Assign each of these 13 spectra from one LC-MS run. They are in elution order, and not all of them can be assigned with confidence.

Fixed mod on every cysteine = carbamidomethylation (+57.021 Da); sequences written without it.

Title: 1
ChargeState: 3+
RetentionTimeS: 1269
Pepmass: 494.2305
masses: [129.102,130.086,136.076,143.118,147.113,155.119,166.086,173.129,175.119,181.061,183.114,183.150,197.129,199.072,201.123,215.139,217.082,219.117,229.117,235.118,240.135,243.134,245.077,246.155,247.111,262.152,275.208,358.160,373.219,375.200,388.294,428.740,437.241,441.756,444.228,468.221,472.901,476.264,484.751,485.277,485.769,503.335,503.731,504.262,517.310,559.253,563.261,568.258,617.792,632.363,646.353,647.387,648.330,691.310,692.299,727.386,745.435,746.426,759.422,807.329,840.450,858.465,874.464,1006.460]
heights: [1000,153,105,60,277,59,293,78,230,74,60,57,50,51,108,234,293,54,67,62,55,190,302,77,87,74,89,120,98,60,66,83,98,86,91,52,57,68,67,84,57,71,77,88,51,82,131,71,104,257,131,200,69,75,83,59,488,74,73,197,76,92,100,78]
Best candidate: unidentified
Measured neutral mass: 1479.670 Da

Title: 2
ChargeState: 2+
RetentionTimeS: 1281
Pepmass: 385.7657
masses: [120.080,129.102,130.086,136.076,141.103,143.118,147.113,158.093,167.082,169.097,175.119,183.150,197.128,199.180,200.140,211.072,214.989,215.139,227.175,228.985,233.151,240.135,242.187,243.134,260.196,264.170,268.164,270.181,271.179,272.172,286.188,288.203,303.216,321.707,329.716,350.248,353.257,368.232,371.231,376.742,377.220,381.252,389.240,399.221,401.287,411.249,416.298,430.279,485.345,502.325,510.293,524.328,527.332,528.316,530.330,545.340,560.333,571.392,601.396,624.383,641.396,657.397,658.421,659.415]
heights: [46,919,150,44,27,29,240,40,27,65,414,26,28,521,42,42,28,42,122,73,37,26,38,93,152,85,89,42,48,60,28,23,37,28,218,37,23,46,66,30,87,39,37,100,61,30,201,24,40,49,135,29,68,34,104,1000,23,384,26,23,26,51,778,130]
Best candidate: none found
Measured neutral mass: 769.517 Da

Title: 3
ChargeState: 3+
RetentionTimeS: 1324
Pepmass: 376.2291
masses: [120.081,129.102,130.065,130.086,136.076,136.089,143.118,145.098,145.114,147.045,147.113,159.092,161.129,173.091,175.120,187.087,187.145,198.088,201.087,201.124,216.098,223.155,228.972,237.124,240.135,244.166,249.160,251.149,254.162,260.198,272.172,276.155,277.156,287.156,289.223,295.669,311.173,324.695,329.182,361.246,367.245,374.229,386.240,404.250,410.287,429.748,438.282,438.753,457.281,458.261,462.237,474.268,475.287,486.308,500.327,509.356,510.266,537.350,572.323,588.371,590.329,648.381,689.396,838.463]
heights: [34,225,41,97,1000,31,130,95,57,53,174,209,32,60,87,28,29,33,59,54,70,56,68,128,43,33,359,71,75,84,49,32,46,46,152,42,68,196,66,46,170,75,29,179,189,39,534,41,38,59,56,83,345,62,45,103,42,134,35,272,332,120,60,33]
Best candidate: RPLAIWDKK
Confidence: 0.40
Alternatives: something unlisted [0.60]
Measured neutral mass: 1125.665 Da
Ions assigned: 147.113 y1 | 689.396 y5 | 254.162 b2 | 367.245 b3 | 438.282 b4 | 129.102 y1-H2O | 130.086 y1-NH3 | 175.120 b3-H2O++ | 410.287 a4 | 159.092 W immonium

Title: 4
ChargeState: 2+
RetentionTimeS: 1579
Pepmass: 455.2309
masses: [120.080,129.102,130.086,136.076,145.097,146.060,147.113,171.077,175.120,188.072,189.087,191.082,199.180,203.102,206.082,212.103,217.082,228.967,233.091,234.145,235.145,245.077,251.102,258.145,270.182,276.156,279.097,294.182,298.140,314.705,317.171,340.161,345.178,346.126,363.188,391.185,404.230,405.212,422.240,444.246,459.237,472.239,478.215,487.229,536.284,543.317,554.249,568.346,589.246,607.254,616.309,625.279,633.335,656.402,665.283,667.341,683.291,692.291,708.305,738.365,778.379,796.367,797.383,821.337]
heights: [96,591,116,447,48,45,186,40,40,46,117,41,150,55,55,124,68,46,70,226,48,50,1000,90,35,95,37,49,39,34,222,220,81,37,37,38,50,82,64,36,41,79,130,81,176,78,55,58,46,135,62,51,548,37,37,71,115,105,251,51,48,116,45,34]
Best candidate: ILEYDEK
Confidence: 0.98
Theoretical neutral mass: 908.4491 Da; Mass error: -2.0 ppm; Measured neutral mass: 908.447 Da
Ions assigned: 147.113 y1 | 276.156 y2 | 391.185 y3 | 554.249 y4 | 683.291 y5 | 796.367 y6 | 129.102 y1-H2O | 130.086 y1-NH3 | 258.145 y2-H2O | 665.283 y5-H2O | 616.309 b5-H2O | 199.180 a2 | 136.076 Y immonium

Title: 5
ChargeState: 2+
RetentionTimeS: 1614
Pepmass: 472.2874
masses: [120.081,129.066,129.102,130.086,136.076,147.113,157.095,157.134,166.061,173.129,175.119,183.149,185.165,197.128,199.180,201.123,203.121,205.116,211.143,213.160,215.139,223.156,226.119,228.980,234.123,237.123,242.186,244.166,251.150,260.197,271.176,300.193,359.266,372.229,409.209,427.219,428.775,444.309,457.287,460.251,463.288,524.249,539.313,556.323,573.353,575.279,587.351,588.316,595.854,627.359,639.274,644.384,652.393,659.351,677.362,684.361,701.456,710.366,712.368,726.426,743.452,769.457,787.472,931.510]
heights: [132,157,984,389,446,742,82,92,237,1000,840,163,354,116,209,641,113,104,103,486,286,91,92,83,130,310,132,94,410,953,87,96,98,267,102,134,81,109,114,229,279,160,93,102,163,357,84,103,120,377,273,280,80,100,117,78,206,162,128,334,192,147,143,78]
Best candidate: SLVAELRR
Confidence: 0.90
Theoretical neutral mass: 942.5611 Da; Mass error: -0.9 ppm; Measured neutral mass: 942.560 Da
Ions assigned: 175.119 y1 | 444.309 y3 | 644.384 y5 | 743.452 y6 | 372.229 y6++ | 428.775 y7++ | 201.123 b2 | 300.193 b3 | 769.457 b7 | 556.323 y4-NH3 | 627.359 y5-NH3 | 726.426 y6-NH3 | 173.129 a2

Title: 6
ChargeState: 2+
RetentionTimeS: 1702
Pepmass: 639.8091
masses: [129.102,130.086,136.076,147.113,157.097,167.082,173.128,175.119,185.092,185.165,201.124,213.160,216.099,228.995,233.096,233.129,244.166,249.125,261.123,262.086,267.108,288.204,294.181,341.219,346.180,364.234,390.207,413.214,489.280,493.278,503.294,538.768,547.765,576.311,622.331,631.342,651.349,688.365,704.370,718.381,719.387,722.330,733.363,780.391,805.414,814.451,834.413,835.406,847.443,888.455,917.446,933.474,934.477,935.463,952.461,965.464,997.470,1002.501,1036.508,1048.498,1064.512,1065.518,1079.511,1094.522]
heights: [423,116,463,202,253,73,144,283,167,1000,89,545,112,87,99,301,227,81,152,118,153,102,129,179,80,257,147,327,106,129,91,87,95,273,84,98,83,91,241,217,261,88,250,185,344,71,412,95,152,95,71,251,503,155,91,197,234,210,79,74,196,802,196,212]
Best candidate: unassigned
Measured neutral mass: 1277.604 Da

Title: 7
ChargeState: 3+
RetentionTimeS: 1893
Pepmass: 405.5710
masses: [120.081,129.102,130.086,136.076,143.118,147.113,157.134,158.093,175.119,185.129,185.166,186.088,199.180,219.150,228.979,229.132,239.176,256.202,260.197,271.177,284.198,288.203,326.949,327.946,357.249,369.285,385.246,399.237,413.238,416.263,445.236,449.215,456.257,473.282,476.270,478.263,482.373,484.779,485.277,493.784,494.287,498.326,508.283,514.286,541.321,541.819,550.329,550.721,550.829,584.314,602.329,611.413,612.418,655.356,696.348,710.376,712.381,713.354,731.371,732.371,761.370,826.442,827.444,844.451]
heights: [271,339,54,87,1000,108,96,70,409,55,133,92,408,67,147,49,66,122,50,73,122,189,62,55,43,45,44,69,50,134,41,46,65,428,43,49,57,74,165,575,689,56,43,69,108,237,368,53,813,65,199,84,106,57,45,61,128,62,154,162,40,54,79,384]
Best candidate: unknown
Measured neutral mass: 1213.691 Da

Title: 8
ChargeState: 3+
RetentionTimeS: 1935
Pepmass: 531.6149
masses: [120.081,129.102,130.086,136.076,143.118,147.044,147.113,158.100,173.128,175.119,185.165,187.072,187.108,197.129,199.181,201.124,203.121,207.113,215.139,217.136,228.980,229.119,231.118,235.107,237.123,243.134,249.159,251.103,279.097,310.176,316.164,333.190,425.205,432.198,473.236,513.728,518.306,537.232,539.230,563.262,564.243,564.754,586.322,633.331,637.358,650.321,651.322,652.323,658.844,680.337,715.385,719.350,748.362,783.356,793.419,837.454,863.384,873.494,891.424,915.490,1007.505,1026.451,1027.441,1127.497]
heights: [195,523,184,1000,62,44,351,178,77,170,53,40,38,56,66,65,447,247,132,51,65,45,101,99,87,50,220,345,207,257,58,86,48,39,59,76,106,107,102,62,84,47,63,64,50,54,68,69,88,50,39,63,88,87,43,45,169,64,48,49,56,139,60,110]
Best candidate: YLDAEKHVIVDYK
Confidence: 0.95
Theoretical neutral mass: 1591.8246 Da; Mass error: -1.1 ppm; Measured neutral mass: 1591.823 Da
Ions assigned: 147.113 y1 | 310.176 y2 | 425.205 y3 | 637.358 y5 | 873.494 y7 | 658.844 y11++ | 715.385 y12++ | 129.102 y1-H2O | 130.086 y1-NH3 | 650.321 y11-NH3++ | 633.331 b11-H2O++ | 249.159 a2 | 136.076 Y immonium

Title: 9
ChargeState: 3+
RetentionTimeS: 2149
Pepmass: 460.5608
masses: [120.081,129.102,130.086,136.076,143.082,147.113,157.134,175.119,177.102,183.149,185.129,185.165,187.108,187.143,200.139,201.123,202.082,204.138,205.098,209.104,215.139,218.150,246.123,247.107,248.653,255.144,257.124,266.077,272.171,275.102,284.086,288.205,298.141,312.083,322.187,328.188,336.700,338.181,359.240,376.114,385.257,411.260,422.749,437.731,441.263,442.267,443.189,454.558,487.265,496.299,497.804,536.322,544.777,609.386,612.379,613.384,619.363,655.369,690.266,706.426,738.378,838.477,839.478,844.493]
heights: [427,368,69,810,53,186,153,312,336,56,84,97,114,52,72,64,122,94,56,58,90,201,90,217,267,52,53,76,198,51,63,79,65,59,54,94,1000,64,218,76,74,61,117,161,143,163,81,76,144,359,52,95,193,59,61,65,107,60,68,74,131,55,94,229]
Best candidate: QYDVSDPFRPR
Confidence: 0.95
Theoretical neutral mass: 1378.6630 Da; Mass error: -1.7 ppm; Measured neutral mass: 1378.661 Da
Ions assigned: 175.119 y1 | 272.171 y2 | 336.700 y5++ | 437.731 y7++ | 487.265 y8++ | 544.777 y9++ | 255.144 y2-NH3 | 655.369 y5-NH3 | 328.188 y5-NH3++ | 275.102 b2-NH3 | 690.266 b6-H2O | 454.558 precursor-H2O+++ | 120.081 F immonium | 136.076 Y immonium

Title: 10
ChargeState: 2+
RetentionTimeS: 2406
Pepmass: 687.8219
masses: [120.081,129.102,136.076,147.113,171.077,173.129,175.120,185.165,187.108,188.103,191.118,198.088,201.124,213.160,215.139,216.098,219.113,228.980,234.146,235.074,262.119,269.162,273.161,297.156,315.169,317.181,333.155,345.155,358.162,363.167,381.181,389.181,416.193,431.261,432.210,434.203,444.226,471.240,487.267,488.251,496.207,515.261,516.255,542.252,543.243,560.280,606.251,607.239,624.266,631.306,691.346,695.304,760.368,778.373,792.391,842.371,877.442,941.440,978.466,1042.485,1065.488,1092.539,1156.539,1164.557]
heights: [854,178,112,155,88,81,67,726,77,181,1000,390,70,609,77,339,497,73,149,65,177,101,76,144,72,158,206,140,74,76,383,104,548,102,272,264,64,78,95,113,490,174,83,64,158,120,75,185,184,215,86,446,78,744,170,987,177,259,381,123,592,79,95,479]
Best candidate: none found
Measured neutral mass: 1373.629 Da

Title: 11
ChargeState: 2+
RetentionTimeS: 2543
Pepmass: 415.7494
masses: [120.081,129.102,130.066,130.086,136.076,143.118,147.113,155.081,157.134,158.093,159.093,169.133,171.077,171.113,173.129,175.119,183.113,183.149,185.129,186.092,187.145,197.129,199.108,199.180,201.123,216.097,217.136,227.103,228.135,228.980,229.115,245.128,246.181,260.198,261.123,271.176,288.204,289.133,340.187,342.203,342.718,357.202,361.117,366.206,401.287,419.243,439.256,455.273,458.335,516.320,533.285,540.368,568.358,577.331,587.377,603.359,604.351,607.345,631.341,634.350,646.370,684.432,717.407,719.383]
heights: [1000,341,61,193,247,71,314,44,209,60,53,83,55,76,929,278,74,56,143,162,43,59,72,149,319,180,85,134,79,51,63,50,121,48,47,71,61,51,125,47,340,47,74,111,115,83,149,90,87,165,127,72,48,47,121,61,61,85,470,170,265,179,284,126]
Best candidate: no reliable match
Measured neutral mass: 829.484 Da

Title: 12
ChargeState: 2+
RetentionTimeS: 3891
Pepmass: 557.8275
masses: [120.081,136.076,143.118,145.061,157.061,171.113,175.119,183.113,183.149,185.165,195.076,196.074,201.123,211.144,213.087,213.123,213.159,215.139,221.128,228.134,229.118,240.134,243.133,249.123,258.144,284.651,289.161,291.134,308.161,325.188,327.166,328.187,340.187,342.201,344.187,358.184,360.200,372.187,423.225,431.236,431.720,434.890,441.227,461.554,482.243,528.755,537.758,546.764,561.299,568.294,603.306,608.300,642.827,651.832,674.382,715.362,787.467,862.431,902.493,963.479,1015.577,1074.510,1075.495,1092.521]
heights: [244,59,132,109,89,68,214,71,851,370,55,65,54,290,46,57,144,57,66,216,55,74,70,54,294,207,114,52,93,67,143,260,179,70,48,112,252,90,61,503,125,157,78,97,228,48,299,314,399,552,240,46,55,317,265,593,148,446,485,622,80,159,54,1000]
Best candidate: VLDLLGTLDR
Confidence: 0.95
Theoretical neutral mass: 1113.6394 Da; Mass error: +1.0 ppm; Measured neutral mass: 1113.640 Da
Ions assigned: 175.119 y1 | 561.299 y5 | 674.382 y6 | 787.467 y7 | 902.493 y8 | 1015.577 y9 | 213.159 b2 | 328.187 b3 | 185.165 a2
Likely co-fragmented peptide: SGLNPIETFFHAAGGR [z=3] - 145.061 b2 | 258.144 b3 | 289.161 y3 | 360.200 y4 | 372.187 b4 | 431.236 y5 | 568.294 y6 | 715.362 y7 | 862.431 y8 | 963.479 y9 | 1092.521 y10

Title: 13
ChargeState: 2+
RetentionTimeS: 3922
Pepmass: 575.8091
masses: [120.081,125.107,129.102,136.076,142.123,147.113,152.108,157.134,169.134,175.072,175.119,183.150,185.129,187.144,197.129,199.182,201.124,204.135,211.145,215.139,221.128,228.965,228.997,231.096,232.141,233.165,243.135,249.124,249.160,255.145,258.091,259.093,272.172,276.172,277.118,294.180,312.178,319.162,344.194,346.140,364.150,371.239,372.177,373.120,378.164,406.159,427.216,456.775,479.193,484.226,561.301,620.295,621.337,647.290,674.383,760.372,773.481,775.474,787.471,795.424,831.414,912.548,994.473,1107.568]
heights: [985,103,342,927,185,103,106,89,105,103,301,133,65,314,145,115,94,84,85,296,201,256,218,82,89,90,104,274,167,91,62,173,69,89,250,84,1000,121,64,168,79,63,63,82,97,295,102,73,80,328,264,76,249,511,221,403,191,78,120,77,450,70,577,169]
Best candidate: no confident match
Measured neutral mass: 1149.604 Da

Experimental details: Sample conditions: organism: Metallosphaera javensis and Candidatus Micrarchaeota ARM-1; material: whole cells; treatment: co-culture with symbiont ARM-1. Peptides were produced with trypsin as the protease. Spectra from Orbitrap Exploris 480, fragmentation method HCD.